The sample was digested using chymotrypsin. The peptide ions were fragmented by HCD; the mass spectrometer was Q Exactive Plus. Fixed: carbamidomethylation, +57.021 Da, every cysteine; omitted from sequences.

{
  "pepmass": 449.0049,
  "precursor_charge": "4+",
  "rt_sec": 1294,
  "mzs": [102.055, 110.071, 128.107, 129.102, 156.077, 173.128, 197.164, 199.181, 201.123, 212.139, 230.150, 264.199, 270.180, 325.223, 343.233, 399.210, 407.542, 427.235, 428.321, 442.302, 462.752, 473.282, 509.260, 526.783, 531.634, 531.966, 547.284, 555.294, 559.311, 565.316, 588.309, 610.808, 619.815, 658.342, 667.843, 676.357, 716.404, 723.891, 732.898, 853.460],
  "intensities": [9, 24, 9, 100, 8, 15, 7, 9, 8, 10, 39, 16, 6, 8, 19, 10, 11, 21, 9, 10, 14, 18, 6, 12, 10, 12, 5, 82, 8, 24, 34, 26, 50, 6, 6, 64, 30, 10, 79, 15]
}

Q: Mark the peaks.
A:
473.282	y4
588.309	y5
716.404	y6
853.460	y7
427.235	y7^2+
462.752	y8^2+
526.783	y10^2+
555.294	y11^2+
619.815	y12^2+
676.357	y13^2+
732.898	y14^2+
531.634	y15^3+
565.316	y16^3+
201.123	b2
442.302	b4
610.808	y12-H2O^2+
667.843	y13-NH3^2+
723.891	y14-H2O^2+
173.128	a2
212.139	internal TK-H2O
230.150	internal TK
325.223	internal TKI-H2O
343.233	internal TKI
102.055	E immonium
110.071	H immonium
531.966	y15^3+ M+1

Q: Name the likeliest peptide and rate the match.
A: VTKIIEGGAAHKDGRLQ (confident)

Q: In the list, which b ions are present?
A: b2 and b4.

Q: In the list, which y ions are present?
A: y4, y5, y6, y7, y8, y10, y11, y12, y13, y14, y15 and y16.

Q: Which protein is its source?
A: Disks large homolog 4 (DLG4, P78352), residues 191 to 207.

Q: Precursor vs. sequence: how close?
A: Computed m/z 449.0062, giving -2.8 ppm error.